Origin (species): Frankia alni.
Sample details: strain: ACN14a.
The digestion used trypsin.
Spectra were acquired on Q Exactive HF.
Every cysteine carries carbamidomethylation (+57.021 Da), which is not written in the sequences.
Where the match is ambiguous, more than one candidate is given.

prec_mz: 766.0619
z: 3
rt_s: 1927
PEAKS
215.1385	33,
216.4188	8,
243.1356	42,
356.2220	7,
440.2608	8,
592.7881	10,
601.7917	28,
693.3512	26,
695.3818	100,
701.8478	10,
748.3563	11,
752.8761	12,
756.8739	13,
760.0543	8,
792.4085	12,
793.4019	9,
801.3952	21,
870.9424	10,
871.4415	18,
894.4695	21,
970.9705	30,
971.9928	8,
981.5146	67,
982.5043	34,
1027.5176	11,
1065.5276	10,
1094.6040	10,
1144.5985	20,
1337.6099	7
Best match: ELIAEHVGTDHLSQAPASPAPR (99%)
Mods: none
Monoisotopic mass: 2295.1608 Da
Error: +1.4 ppm
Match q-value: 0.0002
From protein: [acyl-carrier-protein] S-malonyltransferase (FRAAL5668, Q0RE14)
Location: 303-324
Protein's organism: Frankia alni
Order not shown by the fragments: E1-L2, A4-E5, G8-D10, Q14-A15, P16-S18, P19-R22
Ion assignments:
  695.3818 y7
  981.5146 y10
  243.1356 b2
  215.1385 a2
  970.9705 y19++
  601.7917 b11++
  693.3512 b6
  894.4695 y9
  801.3952 b15++
  871.4415 y17++ iso1
  756.8739 b14-H2O++
  792.4085 b15-H2O++
  752.8761 y15++
  1027.5176 y20++
  1065.5276 b10
  592.7881 b11-H2O++
  870.9424 y17++
  1094.6040 y11
  701.8478 b13++
  793.4019 y16-H2O++
  440.2608 y4
  760.0543 parent-H2O+++
  356.2220 b3